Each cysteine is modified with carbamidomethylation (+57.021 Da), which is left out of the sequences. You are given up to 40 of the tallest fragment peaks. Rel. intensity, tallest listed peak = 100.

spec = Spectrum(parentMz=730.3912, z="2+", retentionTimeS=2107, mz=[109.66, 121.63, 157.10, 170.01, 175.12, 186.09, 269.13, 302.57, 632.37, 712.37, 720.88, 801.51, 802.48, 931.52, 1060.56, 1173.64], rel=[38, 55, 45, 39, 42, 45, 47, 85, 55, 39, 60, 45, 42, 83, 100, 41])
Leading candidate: NATLEEAVTEVKR - 0.99
PTMs: none; Chemical formula: C61H106N18O23; Mass error: +0.0 ppm; Matched intensity: 53%; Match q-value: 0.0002; Source protein: 60S ribosomal protein L13 (ASPBRDRAFT_49821, A0A1L9UYP9); Location: 170-182; Order not fixed by the main ion series: N1-A2, A7-V8, T9-K12
Assigned peaks: 175.12 (y(1)), 632.37 (y(5)), 802.48 (y(7)), 931.52 (y(8)), 1060.56 (y(9)), 1173.64 (y(10)), 186.09 (b(2)), 269.13 (b(3)-H2O)

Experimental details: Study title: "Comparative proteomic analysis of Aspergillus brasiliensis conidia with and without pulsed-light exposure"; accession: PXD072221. This sample is of Aspergillus brasiliensis CBS 101740 origin. Sample conditions: strain: CBS 101740; material: conidia; treatment: pulsed light; dose: 1.24 J/cm2. Protease for the digest: trypsin. Instrument for these spectra: Q Exactive HF.